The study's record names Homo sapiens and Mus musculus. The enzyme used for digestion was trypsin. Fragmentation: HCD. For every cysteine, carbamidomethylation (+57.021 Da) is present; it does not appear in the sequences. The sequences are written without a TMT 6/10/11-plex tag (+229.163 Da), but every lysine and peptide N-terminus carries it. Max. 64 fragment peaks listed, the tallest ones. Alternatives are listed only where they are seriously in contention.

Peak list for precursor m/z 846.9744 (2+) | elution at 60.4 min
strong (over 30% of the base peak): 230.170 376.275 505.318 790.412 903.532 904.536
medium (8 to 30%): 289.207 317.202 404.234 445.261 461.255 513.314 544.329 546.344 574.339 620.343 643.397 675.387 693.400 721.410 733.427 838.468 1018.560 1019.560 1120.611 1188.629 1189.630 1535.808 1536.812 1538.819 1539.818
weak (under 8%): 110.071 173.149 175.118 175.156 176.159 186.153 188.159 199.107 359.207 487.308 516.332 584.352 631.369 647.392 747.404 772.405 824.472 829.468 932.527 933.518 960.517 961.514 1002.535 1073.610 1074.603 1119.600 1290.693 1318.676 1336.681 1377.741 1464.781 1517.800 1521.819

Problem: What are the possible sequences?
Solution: SSGLTN[Deamidated]GILDEK [high, 99%]

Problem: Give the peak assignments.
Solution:
230.170 whole tag
790.412 b6
505.318 y2
903.532 y6
376.275 y1
574.339 b4
317.202 b1
461.255 b3
675.387 b5
546.344 a4
620.343 y3
404.234 b2
733.427 y4
1018.560 y7
289.207 a1
1188.629 b10
961.514 b8 13C
772.405 b6-18
960.517 b8
647.392 a5
1119.600 y8
487.308 y2-18
932.527 a8
1073.610 b9